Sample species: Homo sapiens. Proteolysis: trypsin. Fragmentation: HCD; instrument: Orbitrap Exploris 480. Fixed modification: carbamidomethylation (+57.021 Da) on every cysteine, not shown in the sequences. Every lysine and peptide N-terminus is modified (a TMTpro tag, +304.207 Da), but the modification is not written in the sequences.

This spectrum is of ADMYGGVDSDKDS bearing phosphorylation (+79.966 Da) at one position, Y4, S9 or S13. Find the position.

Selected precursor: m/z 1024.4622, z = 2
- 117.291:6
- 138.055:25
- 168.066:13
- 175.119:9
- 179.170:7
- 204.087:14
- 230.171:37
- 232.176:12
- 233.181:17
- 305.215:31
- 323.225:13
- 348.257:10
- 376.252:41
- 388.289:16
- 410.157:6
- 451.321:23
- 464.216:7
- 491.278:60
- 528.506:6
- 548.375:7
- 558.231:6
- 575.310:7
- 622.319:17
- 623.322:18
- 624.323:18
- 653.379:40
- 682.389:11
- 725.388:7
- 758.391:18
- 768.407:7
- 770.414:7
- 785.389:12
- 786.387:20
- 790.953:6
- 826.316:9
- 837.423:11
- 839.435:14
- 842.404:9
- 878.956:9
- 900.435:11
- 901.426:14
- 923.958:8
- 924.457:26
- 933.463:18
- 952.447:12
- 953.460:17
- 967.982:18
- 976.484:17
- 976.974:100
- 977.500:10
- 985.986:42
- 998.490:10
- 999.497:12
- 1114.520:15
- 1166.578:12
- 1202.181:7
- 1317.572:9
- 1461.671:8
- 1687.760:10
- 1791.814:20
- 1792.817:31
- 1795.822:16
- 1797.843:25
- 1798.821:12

Looking at y3 at 653.379 and y4 at 768.407, the match is with S9, not with S13. With the modification on S9 there is a fit to b4 at 785.389, b5 at 842.404 and b7 at 998.490; with it on Y4 there is not. S9 is the site: ADMYGGVDS[Phospho]DKDS.

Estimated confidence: very strong
Fragment assignments: 305.215 intact tag, 348.257 a1, 376.252 b1, 491.278 b2, 622.319 b3, 653.379 y3, 768.407 y4, 785.389 b4, 837.423 y5-H3PO4, 842.404 b5, 952.447 y6-H3PO4, 998.490 b7, 999.497 b7 13C